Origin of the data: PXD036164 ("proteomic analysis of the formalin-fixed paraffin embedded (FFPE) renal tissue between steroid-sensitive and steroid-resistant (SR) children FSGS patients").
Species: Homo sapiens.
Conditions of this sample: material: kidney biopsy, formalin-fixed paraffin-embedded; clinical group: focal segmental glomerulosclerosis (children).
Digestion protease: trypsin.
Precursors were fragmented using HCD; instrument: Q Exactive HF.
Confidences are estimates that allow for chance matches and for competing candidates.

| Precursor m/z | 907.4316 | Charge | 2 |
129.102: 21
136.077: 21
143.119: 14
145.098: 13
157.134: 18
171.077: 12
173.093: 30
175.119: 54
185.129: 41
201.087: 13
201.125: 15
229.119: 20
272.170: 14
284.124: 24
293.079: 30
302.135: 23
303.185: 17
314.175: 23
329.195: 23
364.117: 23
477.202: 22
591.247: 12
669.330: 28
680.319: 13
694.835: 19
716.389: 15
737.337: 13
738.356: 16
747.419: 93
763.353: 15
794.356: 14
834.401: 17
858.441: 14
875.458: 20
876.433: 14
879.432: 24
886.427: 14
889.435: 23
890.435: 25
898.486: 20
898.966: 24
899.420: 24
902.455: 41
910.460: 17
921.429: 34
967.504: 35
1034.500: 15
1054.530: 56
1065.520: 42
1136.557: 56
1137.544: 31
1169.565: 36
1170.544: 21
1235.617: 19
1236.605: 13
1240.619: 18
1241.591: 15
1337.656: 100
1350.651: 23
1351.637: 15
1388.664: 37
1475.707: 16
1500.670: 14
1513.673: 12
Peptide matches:
  LAEM(diox)PADSGYPAYLGAR - 0.90
Precursor mass error: +7.4 ppm | Bonds covered: 8 of 16 | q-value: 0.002 | Measured neutral mass: 1812.849 Da | Order not fixed by the main ion series: L1-A2, P5-A6, G9-Y10, P11-A16
Labelled peaks:
136.077  Y immonium
157.134  a2
175.119  y1
185.129  b2
284.124  int(PAD)
314.175  b3
364.117  int(AEM(diox))
477.202  b4
591.247  int(PADSGY)
669.330  y13++
747.419  y7
967.504  y9
1054.530  y10
1169.565  y11
1337.656  y13
1500.670  y14